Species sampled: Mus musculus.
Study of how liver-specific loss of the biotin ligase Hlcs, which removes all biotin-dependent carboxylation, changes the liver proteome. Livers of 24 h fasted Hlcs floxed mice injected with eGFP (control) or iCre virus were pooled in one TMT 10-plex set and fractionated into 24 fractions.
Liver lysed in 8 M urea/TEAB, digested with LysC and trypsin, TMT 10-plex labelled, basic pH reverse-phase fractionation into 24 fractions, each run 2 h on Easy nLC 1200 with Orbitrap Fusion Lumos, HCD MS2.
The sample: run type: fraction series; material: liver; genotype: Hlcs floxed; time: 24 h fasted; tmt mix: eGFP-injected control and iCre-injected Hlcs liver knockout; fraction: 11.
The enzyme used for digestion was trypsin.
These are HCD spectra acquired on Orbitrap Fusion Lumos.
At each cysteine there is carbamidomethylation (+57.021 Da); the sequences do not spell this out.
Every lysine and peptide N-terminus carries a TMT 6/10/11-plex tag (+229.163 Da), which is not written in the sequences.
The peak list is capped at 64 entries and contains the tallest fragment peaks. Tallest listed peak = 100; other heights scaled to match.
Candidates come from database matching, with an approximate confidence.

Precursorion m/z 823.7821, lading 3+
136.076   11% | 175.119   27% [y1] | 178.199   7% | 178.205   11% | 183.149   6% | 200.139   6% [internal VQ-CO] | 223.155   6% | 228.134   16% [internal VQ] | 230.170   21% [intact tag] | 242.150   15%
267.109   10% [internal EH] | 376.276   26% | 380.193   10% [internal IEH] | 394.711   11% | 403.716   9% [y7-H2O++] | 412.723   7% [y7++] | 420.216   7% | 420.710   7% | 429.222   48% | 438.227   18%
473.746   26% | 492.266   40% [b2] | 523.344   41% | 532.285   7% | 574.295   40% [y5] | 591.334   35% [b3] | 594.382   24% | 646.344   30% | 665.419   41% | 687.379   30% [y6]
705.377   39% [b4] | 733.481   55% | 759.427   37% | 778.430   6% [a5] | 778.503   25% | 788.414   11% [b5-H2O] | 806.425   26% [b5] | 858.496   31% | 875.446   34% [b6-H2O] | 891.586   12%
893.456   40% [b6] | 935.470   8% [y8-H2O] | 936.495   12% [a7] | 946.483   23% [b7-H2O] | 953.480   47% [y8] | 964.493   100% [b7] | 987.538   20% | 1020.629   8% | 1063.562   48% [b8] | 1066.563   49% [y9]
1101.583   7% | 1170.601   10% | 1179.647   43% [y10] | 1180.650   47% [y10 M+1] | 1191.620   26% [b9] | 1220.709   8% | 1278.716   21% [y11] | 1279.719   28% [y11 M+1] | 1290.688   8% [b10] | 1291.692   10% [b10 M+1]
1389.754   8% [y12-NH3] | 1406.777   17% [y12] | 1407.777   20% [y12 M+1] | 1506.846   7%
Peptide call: FDVNTSAVQVLIEHIGNLDR (confident, 99%)
Elemental formula: C106[13C]4H178N29[15N]O34 | Calculated monoisotopic mass: 2468.3226 Da | Neutral mass: 2468.324 Da | Residues whose order the peaks leave open: F1-D2, G16-D19